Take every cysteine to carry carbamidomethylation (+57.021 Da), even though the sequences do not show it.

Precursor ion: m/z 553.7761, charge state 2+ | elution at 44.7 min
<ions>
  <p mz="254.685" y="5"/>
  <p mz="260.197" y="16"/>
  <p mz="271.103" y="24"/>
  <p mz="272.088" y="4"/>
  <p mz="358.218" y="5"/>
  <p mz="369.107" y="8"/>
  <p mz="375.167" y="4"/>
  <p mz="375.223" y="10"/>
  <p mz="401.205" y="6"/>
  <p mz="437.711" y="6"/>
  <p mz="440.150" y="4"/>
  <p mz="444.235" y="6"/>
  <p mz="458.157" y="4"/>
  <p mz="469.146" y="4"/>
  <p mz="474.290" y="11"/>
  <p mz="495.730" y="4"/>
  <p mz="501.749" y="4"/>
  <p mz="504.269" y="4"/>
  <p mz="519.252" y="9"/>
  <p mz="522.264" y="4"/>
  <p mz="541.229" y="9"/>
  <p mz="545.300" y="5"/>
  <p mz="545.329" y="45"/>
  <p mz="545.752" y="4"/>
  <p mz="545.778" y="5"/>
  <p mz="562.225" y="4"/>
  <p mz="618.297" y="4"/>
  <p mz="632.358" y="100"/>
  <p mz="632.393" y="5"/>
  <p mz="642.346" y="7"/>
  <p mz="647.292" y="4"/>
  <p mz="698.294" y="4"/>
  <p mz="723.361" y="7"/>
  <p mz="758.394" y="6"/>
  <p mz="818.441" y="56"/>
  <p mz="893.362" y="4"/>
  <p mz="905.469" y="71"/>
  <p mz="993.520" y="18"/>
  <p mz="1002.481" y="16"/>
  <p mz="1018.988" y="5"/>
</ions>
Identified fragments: 260.197 = y2 | 375.223 = y3 | 474.290 = y4 | 545.329 = y5 | 632.358 = y6 | 818.441 = y7 | 905.469 = y8 | 562.225 = b5 | 401.205 = y7-NH3^2+ | 444.235 = y8-H2O^2+ | 271.103 = b3-H2O | 272.088 = b3-NH3
Possible sequences:
  NSSWSAVDLK 0.99
Modified residues: none
Precursor mass error: -2.5 ppm
Explained intensity: 68%
Bonds covered: 7 of 9
Neutral mass: 1105.538 Da
Order taken from the database: N1-S2, L9-K10

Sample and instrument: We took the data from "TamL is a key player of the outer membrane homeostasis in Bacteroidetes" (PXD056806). The sample was sourced from Flavobacterium johnsoniae. Conditions of this sample: medium: CYE medium. Digestion of the proteins employed trypsin. The experiment used timsTOF Pro as its mass spectrometer.